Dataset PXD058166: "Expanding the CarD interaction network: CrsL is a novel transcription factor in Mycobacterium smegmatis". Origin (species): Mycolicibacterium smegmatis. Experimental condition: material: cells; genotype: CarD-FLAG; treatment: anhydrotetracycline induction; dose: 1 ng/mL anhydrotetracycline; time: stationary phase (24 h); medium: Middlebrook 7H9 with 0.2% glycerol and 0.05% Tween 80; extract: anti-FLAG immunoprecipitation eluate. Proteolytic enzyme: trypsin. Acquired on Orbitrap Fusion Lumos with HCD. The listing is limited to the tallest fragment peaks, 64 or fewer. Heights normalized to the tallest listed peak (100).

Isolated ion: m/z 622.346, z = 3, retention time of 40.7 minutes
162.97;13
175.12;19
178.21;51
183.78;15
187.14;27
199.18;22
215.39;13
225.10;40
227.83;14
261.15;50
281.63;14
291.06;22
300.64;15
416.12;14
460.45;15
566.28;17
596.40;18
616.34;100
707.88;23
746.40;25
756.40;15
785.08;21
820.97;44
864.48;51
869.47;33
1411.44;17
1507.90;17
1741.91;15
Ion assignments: 616.34 p-H2O^3; 864.48 y17^2; 261.15 y3; 820.97 y16^2; 225.10 b2; 746.40 b14^2; 707.88 y14^2; 566.28 b5
Peptide candidates:
1) HSLIDGINRGTDVLIGGK	90%
Theoretical neutral mass: 1864.0167 Da
Backbone bonds with an ion: 6 of 17
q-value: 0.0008
Taxon: Mycolicibacterium smegmatis